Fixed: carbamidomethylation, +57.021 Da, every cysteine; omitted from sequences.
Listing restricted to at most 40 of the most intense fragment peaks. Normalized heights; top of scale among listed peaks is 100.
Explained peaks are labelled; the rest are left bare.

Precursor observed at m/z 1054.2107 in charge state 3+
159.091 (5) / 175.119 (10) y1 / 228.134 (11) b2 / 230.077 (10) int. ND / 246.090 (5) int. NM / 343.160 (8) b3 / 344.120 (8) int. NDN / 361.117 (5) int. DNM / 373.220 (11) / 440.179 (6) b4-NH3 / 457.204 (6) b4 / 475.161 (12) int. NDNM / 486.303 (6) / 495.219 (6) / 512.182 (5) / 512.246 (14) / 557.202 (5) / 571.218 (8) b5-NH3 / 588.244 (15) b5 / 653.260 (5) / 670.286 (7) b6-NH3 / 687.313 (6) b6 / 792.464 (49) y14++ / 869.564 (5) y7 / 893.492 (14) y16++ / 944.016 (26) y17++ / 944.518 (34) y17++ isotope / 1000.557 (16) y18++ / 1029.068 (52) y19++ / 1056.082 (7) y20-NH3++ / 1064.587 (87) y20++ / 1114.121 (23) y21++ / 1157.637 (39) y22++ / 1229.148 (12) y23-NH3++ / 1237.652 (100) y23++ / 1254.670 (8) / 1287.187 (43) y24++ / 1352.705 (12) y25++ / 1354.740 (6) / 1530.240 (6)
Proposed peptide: LNDNMVCSVAGITSDANVLTSELRLIAQR
Probability: 99%
Formula: C131H226N40O46S2 | Theoretical neutral mass: 3159.6016 Da | Intensity explained: 89% | Protein: Proteasome subunit alpha type-4 (Prosalpha3, P18053) | Residues: 68-96 | Neutral mass: 3159.610 Da

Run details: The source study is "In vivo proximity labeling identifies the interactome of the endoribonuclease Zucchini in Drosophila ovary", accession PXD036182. The sample was sourced from Drosophila melanogaster. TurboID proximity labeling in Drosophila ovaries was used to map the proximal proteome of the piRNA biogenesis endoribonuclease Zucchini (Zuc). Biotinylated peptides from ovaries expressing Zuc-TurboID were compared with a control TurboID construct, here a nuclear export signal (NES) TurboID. Sample details: material: ovary; genotype: transgenic Zucchini-TurboID; treatment: bait: Zucchini-TurboID; extract: streptavidin-enriched biotinylated peptides. Digestion was done with trypsin. Acquired on Orbitrap Eclipse with HCD.